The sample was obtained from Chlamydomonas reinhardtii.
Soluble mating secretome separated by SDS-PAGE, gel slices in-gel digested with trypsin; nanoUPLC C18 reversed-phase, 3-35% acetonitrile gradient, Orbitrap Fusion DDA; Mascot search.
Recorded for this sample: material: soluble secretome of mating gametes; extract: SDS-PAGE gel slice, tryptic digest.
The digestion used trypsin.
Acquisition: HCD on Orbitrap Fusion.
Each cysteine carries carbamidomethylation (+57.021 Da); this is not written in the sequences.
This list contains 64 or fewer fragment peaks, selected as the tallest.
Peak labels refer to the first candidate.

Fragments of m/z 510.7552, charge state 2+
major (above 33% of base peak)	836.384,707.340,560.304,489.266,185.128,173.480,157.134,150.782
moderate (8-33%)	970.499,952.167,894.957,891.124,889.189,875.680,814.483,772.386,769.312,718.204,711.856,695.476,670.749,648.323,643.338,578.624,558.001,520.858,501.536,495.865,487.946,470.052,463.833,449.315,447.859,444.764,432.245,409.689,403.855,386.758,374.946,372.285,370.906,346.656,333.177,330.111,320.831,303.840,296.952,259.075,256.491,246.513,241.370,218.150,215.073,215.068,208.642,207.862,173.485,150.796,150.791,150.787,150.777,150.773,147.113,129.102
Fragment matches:
147.113  y1
218.150  y2
333.177  y3
432.245  y4
489.266  y5
560.304  y6
707.340  y7
836.384  y8
185.128  b2
129.102  y1-H2O
643.338  y7-CH4SO
772.386  y8-CH4SO
409.689  y8-H2O^2+
157.134  a2
Matches:
1) ALEM(ox)AGVDAK (confident, 99%)
Calculated mass: 1019.4957 Da | Precursor error: +0.1 ppm | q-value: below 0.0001 | Protein's organism: Chlamydomonas reinhardtii | Observed mass: 1019.496 Da | Order taken from the database: A1-L2